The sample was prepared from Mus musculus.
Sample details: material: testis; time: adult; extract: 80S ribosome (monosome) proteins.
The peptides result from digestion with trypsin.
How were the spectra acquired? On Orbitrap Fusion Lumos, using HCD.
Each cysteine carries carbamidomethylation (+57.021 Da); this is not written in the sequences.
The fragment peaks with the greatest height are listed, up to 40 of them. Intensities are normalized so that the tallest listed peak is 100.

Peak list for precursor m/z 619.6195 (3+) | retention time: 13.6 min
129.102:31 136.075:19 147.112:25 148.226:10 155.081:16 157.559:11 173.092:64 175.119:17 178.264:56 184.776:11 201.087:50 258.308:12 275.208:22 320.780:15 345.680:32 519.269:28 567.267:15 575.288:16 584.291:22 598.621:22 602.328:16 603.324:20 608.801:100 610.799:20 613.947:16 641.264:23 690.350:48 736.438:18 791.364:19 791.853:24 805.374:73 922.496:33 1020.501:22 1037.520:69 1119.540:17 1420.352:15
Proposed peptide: M[Oxidation]KDSYPGGSIDSGNKER
How sure: 90%
Modifications: oxidation on M1 | Chemical formula: C75H121N23O30S | Calculated mass: 1855.8370 Da | Error: -0.2 ppm | Bonds covered: 7 of 16 | Taxon: Mus musculus | Neutral mass: 1855.837 Da | Residues the ladder does not order: M1-K2, D3-Y5, G7-I10, G13-E16
Peaks accounted for: 136.075 = Imm-Y, 175.119 = y1, 345.680 = y6(2+), 603.324 = y5, 608.801 = y12(2+), 613.947 = p-17(3+), 641.264 = b5, 690.350 = y6, 791.364 = y15(2+), 805.374 = y7, 1119.540 = y11